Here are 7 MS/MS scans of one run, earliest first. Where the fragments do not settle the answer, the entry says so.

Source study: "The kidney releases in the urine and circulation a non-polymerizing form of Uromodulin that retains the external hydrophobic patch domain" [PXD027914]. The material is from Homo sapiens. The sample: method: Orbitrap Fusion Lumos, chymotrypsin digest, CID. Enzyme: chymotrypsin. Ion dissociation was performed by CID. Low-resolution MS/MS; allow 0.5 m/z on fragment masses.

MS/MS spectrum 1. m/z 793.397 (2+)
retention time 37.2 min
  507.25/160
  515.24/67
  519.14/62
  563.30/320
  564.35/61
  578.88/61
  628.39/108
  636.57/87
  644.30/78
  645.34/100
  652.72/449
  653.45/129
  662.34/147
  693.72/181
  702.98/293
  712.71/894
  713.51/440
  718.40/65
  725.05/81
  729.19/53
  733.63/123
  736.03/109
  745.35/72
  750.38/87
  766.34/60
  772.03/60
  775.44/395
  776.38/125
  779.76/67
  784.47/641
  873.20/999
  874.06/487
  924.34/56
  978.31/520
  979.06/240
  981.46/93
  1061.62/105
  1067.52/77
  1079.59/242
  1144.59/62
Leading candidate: EALKENGVTHPIDY, 99%
Matched peaks:
- parent-18^2+, 784.47
- b13^2+, 702.98
- b10, 1079.59
- y4, 507.25
- b10-18, 1061.62
- b12^2+, 645.34
- y5, 644.30
- y6, 745.35
- y10, 1144.59
- b9-18, 924.34
- y13^2+, 729.19

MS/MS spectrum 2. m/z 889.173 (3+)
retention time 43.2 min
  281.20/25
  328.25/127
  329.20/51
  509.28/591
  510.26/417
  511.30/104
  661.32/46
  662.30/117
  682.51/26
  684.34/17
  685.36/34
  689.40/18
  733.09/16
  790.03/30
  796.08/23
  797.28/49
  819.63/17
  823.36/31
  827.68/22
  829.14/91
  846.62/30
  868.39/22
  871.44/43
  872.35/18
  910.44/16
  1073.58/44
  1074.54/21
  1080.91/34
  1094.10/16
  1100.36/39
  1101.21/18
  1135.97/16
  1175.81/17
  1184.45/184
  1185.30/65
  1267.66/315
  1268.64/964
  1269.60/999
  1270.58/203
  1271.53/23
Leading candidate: KGLPAPIEKTISKTKGQPREPQVY, 90%
Matched peaks:
- y23^2+, 1269.60
- y21^2+ or b22-18^2+, 1184.45
- b23^3+, 829.14
- b15^2+, 797.28
- y9, 1073.58
- y7-17, 871.44
- y19^2+, 1100.36
- b20^2+, 1080.91
- y23^3+, 846.62
- b13^2+, 682.51
- b22^3+, 796.08
- y22^3+, 827.68
- y9 13C, 1074.54
- y7-17 13C, 872.35

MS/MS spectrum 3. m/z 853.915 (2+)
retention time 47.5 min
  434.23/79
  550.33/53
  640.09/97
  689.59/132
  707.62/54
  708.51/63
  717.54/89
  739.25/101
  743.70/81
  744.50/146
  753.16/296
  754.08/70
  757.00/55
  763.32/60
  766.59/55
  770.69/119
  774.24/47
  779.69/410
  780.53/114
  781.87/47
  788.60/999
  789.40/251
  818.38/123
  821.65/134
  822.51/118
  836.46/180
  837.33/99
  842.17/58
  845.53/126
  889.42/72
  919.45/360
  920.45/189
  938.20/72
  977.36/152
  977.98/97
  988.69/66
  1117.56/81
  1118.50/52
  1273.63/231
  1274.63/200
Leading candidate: LRNTGM[Oxidation]ETPTGVC[Carbamidomethyl]AAL, 90%
Matched peaks:
- y8 or b15^2+, 788.60
- b8, 919.45
- b14^2+, 753.16
- b12, 1273.63
- b12 13C, 1274.63
- b8 13C, 920.45
- b7, 818.38
- b13^2+, 717.54
- b10, 1117.56
- y4, 434.23
- y9, 889.42
- b10 13C, 1118.50

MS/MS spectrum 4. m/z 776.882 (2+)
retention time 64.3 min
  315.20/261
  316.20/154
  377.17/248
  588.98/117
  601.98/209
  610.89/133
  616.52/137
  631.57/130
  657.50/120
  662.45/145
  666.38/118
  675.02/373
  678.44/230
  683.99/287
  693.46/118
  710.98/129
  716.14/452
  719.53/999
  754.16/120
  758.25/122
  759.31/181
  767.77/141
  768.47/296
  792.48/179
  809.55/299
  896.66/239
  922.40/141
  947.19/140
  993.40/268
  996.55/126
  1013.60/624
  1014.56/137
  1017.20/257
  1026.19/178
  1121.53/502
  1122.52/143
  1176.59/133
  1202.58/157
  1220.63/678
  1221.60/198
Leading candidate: N[Deamidated]NFYPREAKVQW, 90%; NN[Deamidated]FYPREAKVQW, 10%
Too few site-determining ions to place the modification firmly.
Matched peaks for the first candidate:
- y11^2+, 719.53
- b10, 1220.63
- y8, 1013.60
- b9, 1121.53
- b11^2+, 675.02
- b8, 993.40
- y2-18, 315.20
- b3, 377.17
- b10 13C, 1221.60
- b10-18, 1202.58
- y10^2+, 662.45
- b9 13C, 1122.52
- b7, 922.40
- parent-18^2+, 767.77
- y8 13C, 1014.56
- y9, 1176.59
- b10^2+, 610.89
- y8-17, 996.55
- y9^2+, 588.98

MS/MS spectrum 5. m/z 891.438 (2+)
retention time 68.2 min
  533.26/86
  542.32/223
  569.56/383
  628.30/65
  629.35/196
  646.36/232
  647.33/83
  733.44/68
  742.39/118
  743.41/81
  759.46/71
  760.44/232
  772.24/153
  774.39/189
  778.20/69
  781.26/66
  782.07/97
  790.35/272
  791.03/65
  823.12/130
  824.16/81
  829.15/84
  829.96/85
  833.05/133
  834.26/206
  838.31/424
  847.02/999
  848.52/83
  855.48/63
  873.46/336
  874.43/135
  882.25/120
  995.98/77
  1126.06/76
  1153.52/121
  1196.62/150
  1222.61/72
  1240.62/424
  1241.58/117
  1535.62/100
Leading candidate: NLGDSVTTDHISPAGNIA, 99%
Matched peaks:
- b17^2+, 847.02
- b12, 1240.62
- b16^2+, 790.35
- a8, 760.44
- y6, 542.32
- y7, 629.35
- y12, 1196.62
- b11, 1153.52
- y8, 742.39
- b12 13C, 1241.58
- b12-18, 1222.61
- y16^2+, 778.20
- b15^2+, 733.44

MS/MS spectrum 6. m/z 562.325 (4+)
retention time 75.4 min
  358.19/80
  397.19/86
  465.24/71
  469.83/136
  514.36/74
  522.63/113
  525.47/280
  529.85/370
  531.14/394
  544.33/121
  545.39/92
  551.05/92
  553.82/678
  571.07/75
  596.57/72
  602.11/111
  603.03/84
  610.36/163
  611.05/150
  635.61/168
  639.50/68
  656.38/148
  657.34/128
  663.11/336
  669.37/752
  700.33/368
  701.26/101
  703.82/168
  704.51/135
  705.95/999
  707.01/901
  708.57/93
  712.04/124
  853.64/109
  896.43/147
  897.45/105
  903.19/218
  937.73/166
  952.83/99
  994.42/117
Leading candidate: KITVVDALHEIPVKKGEGAEL, 99%
Matched peaks:
- b20^3+, 705.95
- y19^3+, 669.37
- b10^2+, 553.82
- y15^3+, 531.14
- b19^3+, 663.11
- y17^2+, 903.19
- y13^2+, 703.82
- y12^2+ or y18^3+, 635.61
- b11^2+, 610.36
- b6, 656.38
- y13^3+, 469.83
- y16^2+, 853.64
- y18^2+, 952.83
- b13^2+, 708.57
- y11^2+, 571.07
- y10^2+, 514.36
- b6-17, 639.50

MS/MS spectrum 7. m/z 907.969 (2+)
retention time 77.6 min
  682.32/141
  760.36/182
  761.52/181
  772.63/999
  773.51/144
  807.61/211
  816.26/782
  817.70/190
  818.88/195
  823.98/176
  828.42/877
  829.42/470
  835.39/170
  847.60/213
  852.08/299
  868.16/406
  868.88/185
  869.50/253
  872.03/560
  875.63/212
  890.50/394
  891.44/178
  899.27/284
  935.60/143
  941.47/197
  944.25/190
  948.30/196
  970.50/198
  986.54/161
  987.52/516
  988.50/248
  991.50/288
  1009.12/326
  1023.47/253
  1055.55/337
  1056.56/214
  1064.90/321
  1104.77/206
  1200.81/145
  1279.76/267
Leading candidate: LASPEYVNLPINGN[Deamidated]GKQ, 45%; LASPEYVNLPIN[Deamidated]GNGKQ, 35%
Too few site-determining ions to place the modification firmly.
Matched peaks for the first candidate:
- y14^2+, 772.63
- y8, 828.42
- y15^2+, 816.26
- b9, 987.52
- y8 13C, 829.42
- y10, 1055.55
- parent-18^2+, 899.27
- b9 13C, 988.50
- y10 13C, 1056.56
- b9-17, 970.50
- y9, 941.47
- b7, 760.36